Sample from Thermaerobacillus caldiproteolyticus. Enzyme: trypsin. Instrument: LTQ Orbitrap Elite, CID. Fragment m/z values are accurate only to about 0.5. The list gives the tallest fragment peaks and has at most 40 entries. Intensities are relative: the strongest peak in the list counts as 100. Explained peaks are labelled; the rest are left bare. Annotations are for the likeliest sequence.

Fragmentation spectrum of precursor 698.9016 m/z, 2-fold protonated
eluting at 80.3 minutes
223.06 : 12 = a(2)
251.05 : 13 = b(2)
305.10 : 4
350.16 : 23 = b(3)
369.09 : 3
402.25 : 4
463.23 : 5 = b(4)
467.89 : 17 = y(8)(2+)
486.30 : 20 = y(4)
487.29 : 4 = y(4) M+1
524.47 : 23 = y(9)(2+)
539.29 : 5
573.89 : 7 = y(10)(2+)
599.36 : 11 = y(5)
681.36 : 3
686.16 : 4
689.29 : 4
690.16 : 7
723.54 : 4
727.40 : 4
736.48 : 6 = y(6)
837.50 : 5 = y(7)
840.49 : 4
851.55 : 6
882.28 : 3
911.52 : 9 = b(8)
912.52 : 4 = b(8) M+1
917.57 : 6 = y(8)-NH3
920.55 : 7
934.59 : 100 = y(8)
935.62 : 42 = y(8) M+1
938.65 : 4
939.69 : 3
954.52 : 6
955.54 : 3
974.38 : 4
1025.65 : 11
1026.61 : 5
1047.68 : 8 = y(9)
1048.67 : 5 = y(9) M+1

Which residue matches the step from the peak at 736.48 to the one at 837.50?
With a residue mass of 101.05, threonine (T) matches the gap of 101.02.

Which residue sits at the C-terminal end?
Arginine (R)

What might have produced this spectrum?
1. SYVLPTHLPITR [almost certain, 99%]

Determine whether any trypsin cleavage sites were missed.
No site was missed.

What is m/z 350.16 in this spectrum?
Assignment for m/z 350.16: b(3), i.e. the first 3 residues (SYV), charge 1+.